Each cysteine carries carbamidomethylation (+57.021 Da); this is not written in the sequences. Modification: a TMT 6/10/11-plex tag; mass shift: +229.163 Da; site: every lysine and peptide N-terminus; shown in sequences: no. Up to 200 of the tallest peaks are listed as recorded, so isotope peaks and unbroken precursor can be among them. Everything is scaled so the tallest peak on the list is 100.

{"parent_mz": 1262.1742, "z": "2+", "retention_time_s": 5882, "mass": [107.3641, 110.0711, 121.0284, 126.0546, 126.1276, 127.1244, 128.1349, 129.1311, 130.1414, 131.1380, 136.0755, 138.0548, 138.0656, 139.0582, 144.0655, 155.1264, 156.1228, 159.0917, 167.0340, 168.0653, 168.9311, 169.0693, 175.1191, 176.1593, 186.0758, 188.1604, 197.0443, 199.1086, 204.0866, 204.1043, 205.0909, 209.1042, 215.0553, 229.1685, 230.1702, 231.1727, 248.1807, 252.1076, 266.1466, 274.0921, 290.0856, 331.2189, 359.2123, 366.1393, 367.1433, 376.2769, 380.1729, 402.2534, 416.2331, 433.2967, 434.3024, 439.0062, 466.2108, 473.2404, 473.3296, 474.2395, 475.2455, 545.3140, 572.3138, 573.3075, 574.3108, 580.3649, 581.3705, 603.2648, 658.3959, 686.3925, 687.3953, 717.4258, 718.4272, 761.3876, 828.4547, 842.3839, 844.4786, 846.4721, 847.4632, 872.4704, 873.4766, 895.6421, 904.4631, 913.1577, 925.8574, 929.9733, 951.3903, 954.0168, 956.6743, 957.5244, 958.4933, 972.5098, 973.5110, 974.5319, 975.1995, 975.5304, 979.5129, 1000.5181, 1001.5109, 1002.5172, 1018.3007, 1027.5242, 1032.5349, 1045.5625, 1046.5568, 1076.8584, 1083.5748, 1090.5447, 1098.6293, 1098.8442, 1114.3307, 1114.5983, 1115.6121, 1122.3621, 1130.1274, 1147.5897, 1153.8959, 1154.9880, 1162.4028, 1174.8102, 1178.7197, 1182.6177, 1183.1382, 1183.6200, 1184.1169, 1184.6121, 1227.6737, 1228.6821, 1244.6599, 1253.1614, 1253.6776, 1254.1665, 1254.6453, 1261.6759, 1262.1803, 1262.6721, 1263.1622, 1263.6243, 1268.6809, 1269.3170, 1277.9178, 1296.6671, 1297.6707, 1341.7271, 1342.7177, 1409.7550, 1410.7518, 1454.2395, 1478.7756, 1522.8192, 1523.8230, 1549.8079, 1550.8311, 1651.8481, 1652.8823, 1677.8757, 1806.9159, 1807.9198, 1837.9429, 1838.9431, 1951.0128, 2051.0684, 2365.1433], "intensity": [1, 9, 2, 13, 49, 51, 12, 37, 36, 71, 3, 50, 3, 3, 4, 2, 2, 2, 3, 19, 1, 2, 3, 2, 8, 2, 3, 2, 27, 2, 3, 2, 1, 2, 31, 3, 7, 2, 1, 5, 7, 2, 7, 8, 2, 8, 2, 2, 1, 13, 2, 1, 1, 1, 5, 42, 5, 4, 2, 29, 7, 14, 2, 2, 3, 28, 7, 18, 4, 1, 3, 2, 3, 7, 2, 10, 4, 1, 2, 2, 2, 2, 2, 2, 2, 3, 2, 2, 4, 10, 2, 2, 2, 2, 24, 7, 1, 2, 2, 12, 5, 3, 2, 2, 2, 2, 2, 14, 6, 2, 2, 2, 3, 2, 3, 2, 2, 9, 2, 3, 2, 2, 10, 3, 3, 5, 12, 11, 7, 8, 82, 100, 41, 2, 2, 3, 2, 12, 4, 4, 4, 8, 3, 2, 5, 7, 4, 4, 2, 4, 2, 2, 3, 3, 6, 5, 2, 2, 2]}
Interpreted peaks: imm. H (110.07); reporter (126.13); reporter (127.12); reporter (128.13); reporter (129.13); reporter (130.14); reporter (131.14); imm. W (159.09); int(HA) (209.10); whole tag (230.17); whole tag isotope (231.17); int(NH) (252.11); a(1) (331.22); b(1) (359.21); y(1) (376.28); y(2) (433.30); y(2) isotope (434.30); b(2) (474.24); b(2) isotope (475.25); a(3) (545.31); b(3) (573.31); b(3) isotope (574.31); y(3) (580.36); y(3) isotope (581.37); a(4) (658.40); b(4) (686.39); b(4) isotope (687.40); y(4) (717.43); y(4) isotope (718.43); y(5)-H2O (828.45); a(5) (844.48); y(5) (846.47); b(5) (872.47); b(5) isotope (873.48); b(14)++ (972.51); y(6) (974.53); y(6) isotope (975.53); b(6) (1001.51); b(6) isotope (1002.52); y(7) (1045.56); y(7) isotope (1046.56); b(7) (1114.60); y(8) (1182.62); y(8) isotope (1183.62); b(8) (1227.67); b(8) isotope (1228.68); parent-H2O++ (1253.16); parent-NH3++ (1253.68); parent++ (1262.18); parent++ isotope (1262.67); y(9) (1296.67); y(9) isotope (1297.67); b(9) (1341.73); y(10) (1409.76); y(10) isotope (1410.75); b(10) (1478.78); y(11) (1522.82); y(11) isotope (1523.82); b(11) (1549.81); y(12) (1651.85); b(12) (1677.88); b(13) (1806.92); b(13) isotope (1807.92); y(13) (1837.94); y(13) isotope (1838.94); y(14) (1951.01)
Shortlist:
#1 EDVIWELLNHAQEHFGK 99%
Modifications: only the fixed ones; Molecular formula: C110[13C]8H177N27[15N]2O32; Calculated mass: 2522.3324 Da; Precursor mass error: +0.6 ppm; Matched intensity: 70%; Backbone bonds with an ion: 16 of 16; Measured neutral mass: 2522.334 Da; Residues whose order the peaks leave open: none

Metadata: The biological source of the sample is Bos taurus. Proteins were cut into peptides with trypsin. Spectra were acquired on Q Exactive.